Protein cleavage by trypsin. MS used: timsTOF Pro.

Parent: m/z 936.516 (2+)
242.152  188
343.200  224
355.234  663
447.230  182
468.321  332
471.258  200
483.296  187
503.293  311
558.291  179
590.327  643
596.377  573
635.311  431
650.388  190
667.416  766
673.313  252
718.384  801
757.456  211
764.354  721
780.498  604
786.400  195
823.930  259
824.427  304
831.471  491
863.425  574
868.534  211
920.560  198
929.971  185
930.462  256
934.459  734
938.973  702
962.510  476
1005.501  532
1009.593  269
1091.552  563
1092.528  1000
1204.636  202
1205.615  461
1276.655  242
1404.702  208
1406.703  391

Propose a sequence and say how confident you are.
LLQLQALSAAVESTGQSR
Assignment confidence: secure, 99%
Not ruled out: none found

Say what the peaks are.
242.152	int LQ
343.200	int ALSA
355.234	b3
447.230	y4
468.321	b4
483.296	int LQLQ
596.377	b5
635.311	y6
650.388	b6-NH3
667.416	b6
764.354	y7
780.498	b7
863.425	y8
920.560	b9-H2O
934.459	y9
1005.501	y10
1009.593	b10
1092.528	y11
1205.615	y12
1276.655	y13
1404.702	y14

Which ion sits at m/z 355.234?
The ion b3 accounts for m/z 355.234: the first 3 residues (LLQ), charge 1+.

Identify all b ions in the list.
b3, b4, b5, b6, b7 and b10.

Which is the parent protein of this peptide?
Major vault protein (EDS130_LOCUS29728, A0A815CEV5, Adineta ricciae), residues 690 to 707 (not unique: other genes encoding it, 14).

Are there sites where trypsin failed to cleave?
Missed cleavages: none.